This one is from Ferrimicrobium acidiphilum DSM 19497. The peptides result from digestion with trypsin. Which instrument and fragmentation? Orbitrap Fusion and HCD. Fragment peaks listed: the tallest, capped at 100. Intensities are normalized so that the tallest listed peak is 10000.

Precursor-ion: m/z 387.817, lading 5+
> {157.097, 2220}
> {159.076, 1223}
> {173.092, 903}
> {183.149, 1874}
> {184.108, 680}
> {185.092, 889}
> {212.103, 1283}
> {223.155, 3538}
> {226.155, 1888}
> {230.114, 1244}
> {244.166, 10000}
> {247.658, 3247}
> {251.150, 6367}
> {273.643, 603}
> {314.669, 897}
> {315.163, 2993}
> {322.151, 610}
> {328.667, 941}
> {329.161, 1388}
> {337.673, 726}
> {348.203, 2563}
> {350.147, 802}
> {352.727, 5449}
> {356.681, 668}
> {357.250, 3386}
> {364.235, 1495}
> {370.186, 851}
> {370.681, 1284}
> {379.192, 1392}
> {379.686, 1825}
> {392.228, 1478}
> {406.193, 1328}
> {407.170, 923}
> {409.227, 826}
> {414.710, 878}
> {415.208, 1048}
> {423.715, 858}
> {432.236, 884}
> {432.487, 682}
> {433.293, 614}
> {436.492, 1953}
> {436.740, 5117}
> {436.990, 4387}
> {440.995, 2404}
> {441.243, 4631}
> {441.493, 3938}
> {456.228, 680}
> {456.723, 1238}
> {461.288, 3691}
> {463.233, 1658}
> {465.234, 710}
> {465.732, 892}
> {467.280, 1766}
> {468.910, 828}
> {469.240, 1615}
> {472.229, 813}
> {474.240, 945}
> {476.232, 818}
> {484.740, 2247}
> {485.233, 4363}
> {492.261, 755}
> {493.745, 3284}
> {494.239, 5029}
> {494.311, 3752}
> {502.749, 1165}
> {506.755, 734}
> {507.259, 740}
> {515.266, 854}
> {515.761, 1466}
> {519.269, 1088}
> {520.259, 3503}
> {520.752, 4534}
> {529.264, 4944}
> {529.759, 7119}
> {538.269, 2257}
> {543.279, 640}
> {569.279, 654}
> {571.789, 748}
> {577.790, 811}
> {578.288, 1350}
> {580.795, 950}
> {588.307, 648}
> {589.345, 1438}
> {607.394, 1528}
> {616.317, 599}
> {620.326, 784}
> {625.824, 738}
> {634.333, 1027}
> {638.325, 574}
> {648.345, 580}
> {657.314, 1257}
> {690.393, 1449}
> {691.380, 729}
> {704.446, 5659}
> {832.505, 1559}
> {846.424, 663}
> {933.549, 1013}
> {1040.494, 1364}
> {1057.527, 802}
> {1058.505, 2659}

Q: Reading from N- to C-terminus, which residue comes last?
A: Residue: lysine (K).

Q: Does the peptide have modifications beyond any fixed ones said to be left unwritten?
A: Modifications to report: none.

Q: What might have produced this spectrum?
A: GVQTHGIHTATGAPIHIPK
Certainty: firm, 99%

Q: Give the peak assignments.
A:
- y2, 244.166
- y6, 704.446
- y6++, 352.727
- y4, 494.311
- int PIHI, 461.288
- y3, 357.250
- y4++, 247.658
- int PIH, 348.203
- b2, 157.097
- y2-H2O, 226.155
- y9++, 467.280
- y8, 832.505
- y5, 607.394
- int IHI, 364.235
- int ATG-H2O, 212.103
- int ATG, 230.114
- y9, 933.549
- b12++, 580.795
- b12-H2O++, 571.789
- b11-H2O++, 543.279
- b13++, 616.317